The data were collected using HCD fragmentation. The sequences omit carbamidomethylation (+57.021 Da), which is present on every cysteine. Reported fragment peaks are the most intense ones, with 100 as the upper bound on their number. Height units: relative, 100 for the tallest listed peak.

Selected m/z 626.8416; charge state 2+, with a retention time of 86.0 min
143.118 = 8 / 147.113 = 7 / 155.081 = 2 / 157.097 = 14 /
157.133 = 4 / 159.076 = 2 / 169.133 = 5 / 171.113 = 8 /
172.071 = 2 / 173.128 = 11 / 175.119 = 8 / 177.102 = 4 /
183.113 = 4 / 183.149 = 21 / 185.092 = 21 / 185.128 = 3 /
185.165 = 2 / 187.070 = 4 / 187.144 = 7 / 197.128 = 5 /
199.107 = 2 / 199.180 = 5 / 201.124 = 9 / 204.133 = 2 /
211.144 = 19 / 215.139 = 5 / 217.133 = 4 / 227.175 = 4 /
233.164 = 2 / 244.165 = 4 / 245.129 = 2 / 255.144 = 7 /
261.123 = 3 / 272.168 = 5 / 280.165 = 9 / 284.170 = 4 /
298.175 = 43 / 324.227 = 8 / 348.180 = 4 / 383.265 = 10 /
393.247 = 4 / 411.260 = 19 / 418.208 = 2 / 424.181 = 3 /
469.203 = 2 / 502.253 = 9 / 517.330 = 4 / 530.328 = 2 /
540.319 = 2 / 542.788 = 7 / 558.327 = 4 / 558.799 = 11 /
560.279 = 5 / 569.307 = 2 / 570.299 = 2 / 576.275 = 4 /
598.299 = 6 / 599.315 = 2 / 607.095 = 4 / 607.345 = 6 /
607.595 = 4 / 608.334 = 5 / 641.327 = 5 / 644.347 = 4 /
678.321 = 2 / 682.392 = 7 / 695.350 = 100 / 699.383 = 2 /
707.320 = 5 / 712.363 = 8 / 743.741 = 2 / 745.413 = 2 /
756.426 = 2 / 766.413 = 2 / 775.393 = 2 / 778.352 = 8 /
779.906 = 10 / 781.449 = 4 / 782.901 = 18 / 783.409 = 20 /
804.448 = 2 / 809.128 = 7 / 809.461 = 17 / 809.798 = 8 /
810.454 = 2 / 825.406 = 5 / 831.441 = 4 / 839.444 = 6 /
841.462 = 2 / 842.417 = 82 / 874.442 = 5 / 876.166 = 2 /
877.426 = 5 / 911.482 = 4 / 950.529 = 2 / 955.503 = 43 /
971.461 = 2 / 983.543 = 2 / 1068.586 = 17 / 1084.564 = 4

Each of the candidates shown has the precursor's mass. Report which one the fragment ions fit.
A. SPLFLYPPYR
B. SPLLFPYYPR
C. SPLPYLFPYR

B, peptide SPLLFPYYPR.

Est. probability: 99%
Identified fragments: 175.119 is y1; 272.168 is y2; 598.299 is y4; 695.350 is y5; 348.180 is y5^2+; 842.417 is y6; 955.503 is y7; 1068.586 is y8; 185.092 is b2; 298.175 is b3; 411.260 is b4; 558.327 is b5; 255.144 is y2-NH3; 418.208 is y3-NH3; 678.321 is y5-NH3; 280.165 is b3-H2O; 393.247 is b4-H2O; 540.319 is b5-H2O; 157.097 is a2; 383.265 is a4; 183.149 is internal-PL-CO; 199.180 is internal-LL-CO; 211.144 is internal-PL; 217.133 is internal-FP-CO; 227.175 is internal-LL; 245.129 is internal-FP; 261.123 is internal-PY; 324.227 is internal-PLL